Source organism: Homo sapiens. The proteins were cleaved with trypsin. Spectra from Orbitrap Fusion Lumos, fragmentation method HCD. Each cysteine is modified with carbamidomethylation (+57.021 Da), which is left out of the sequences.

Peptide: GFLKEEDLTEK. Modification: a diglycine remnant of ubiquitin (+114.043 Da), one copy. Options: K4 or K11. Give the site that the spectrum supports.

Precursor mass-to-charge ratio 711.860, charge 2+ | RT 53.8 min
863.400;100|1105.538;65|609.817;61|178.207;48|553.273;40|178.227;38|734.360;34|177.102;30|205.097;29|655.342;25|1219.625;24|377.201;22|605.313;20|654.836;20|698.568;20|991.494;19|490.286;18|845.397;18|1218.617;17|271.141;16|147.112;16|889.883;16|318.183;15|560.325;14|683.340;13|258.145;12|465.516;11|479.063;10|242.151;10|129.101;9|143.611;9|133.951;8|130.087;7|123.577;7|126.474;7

K4, not K11, is consistent with y3 at 377.201, y6 at 734.360 and y7 at 863.400. The site turns out to be K4: GFLK(+114.04)EEDLTEK.

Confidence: confident, 99%
Fragment annotation: y1-H2O 129.101, y1-NH3 130.087, y1 147.112, a2 177.102, b2 205.097, y2-H2O 258.145, b3 318.183, y3 377.201, y4 490.286, y8^2 553.273, b4 560.325, y5 605.313, y9^2 609.817, y10^2 683.340, y6 734.360, y7-H2O 845.397, y7 863.400, y8 1105.538, y9 1218.617, y9 isotope 1219.625